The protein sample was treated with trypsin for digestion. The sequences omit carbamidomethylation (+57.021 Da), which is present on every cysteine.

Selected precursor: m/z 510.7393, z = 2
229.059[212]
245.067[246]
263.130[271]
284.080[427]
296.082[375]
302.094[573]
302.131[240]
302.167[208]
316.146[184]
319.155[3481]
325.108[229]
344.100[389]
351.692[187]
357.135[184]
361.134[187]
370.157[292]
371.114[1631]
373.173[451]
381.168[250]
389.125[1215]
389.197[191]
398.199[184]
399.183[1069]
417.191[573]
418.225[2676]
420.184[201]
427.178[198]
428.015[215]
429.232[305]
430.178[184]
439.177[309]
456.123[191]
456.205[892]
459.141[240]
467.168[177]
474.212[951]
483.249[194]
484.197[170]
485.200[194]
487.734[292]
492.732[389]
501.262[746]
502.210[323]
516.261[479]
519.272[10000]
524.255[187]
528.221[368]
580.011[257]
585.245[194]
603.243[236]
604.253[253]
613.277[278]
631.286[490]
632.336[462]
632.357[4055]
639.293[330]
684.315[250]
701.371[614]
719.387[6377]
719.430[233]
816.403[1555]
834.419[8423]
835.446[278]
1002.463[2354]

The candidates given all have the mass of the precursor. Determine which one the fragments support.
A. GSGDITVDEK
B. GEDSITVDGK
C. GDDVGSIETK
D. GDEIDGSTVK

B. Ion matches (b and y): 0 for A, 8 for B, 0 for C and 2 for D.

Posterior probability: 99%
Fragment ions: 519.272 is y5+ | 834.419 is y8+ | 719.387 is y7+ | 632.357 is y6+ | 319.155 is y3+ | 418.225 is y4+ | 371.114 is b4-H2O+ | 816.403 is y8-H2O+ | 389.125 is b4+ | 474.212 is a5+ | 501.262 is y5-H2O+ | 701.371 is y7-H2O+ | 302.094 is b3+ | 417.191 is int DSIT | 502.210 is b5+ | 429.232 is int ITVD | 684.315 is b7-H2O+ | 302.131 is y3-NH3+ | 302.167 is int SIT | 585.245 is b6-H2O+ | 361.134 is a4+ | 316.146 is int DSI | 484.197 is b5-H2O+